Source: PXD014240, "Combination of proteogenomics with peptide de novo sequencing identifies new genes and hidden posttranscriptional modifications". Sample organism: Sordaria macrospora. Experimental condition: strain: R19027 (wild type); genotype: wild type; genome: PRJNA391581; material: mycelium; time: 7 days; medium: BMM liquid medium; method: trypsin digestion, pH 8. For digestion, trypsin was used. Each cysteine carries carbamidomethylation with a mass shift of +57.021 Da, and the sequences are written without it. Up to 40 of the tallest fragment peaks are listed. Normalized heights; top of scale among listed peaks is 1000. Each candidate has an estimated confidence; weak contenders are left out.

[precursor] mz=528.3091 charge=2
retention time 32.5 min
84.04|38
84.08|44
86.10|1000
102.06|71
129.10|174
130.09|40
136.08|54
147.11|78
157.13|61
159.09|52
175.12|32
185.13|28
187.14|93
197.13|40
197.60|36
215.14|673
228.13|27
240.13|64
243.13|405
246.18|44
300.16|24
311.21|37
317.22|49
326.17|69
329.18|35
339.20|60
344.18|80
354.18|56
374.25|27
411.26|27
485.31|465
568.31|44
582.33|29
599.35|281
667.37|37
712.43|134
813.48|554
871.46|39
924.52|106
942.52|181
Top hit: IETLNPAAVK
Reliability: firm, 99%
Next best: -
Monoisotopic mass: 1054.6023 Da
Bonds covered: 8 of 9
From protein: PH domain-containing protein (SMACR_00211, A0A8S9A1B3)
Residues: 224-233
Taxon: Sordaria macrospora
Residues the ladder does not order: P6-A7
Matched peaks:
- imm L/I, 86.10
- a2, 215.14
- y8, 813.48
- y5, 485.31
- b2, 243.13
- y6, 599.35
- y9, 942.52
- y1-H2O, 129.10
- y7, 712.43
- y9-H2O, 924.52
- b3, 344.18
- y1, 147.11
- imm E, 102.06
- b3-H2O, 326.17
- int PAA, 240.13
- int PAAV, 339.20
- int NPAA, 354.18
- y3, 317.22
- y2, 246.18
- imm K-NH3, 84.08
- y1-NH3, 130.09
- imm E-H2O, 84.04
- int TLN, 329.18
- y6-NH3, 582.33
- int LN, 228.13